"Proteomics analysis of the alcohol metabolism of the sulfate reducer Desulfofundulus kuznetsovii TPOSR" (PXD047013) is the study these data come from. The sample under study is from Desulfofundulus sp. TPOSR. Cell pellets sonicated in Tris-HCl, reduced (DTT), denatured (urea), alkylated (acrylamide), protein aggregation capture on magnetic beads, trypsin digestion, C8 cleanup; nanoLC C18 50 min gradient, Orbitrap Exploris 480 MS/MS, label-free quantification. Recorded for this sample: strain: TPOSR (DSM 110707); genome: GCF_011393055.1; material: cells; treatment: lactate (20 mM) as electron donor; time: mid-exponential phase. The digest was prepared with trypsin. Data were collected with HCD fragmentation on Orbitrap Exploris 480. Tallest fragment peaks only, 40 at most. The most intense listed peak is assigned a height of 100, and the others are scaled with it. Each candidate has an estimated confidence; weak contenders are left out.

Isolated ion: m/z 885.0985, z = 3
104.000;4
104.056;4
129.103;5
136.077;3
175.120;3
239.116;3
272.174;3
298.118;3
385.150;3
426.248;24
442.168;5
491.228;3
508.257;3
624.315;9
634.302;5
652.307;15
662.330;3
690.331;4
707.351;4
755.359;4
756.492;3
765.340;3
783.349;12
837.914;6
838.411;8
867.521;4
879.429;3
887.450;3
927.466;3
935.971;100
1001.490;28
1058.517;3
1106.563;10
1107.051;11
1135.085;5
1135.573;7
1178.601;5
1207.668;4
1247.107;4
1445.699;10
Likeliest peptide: GSH[Oxidation]SGPLMPVSMQQATPSRFDGPPR
Estimated probability: 0.90
Modified residues: oxidation on H3 | Chemical formula: C112H177N35O36S2 | Intensity explained: 77% | Measured neutral mass: 2652.274 Da | Order not fixed by the main ion series: G1-H3, P6-L7, S11-D21, G22-P23
What each peak is: y17 2+ at 935.971, y18 2+ at 1001.490, y4 at 426.248, b7 at 652.307, b8 at 783.349, y20 2+ at 1106.563, a7 at 624.315, y15 2+ iso1 at 838.411, y15 2+ at 837.914, b5 at 442.168, y21 2+ at 1135.085, y22 2+ at 1178.601, b7-H2O at 634.302, a8 at 755.359, imm M at 104.056, b8-H2O at 765.340, y16 2+ at 887.450, p-NH3 3+ at 879.429, b4 at 385.150, y17-NH3 2+ at 927.466, b3 at 298.118, y1 at 175.120, y2 at 272.174